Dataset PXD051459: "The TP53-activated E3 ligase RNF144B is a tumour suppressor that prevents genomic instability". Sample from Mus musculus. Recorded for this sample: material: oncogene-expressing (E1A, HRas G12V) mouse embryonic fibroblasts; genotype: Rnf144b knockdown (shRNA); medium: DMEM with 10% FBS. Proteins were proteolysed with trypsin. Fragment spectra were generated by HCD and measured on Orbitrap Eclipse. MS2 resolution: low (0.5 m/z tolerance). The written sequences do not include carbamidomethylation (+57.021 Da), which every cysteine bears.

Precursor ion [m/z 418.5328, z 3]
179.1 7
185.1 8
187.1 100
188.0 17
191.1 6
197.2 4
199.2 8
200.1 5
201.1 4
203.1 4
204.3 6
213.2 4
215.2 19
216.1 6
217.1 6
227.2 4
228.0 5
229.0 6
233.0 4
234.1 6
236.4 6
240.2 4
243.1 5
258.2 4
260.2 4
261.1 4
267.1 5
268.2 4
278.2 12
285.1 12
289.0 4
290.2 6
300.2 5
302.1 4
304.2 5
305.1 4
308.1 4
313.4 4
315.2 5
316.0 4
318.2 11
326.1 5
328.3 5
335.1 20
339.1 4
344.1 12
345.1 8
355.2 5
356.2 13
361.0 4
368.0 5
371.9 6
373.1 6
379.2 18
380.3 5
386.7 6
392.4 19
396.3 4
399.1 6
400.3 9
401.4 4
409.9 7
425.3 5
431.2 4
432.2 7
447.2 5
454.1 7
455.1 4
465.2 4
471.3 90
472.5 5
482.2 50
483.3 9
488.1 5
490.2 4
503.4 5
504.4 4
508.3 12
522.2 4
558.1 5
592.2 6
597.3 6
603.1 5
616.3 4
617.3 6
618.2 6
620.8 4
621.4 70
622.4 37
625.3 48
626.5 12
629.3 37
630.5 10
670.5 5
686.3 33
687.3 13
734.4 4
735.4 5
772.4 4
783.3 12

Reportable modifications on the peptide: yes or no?
No, none.

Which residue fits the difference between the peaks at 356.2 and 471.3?
The gap comes to 115.1. The residue that fits is aspartate (D), residue mass 115.0.

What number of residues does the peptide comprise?
The peptide is 10 residues long.

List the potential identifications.
RQADPGFFCR, probability 99%

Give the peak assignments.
{"b4": 471.3, "y3": 482.2, "b6": 625.3, "y4": 629.3, "y5": 686.3, "y2": 335.1, "y6++": 392.4, "y5 13C": 687.3, "b3": 356.2, "b2 or b5++": 285.1, "y6": 783.3, "y5++": 344.1, "y2-NH3": 318.2, "y4 13C": 630.5, "y3 13C": 483.3, "b4 13C": 472.5, "b7": 772.4}

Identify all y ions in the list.
y2, y3, y4, y5 and y6.

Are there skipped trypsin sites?
1 (after R1).

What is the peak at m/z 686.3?
The m/z 686.3 peak is y5, meaning the last 5 residues (GFFCR), charge 1+.

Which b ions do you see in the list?
b3, b4, b6 and b7.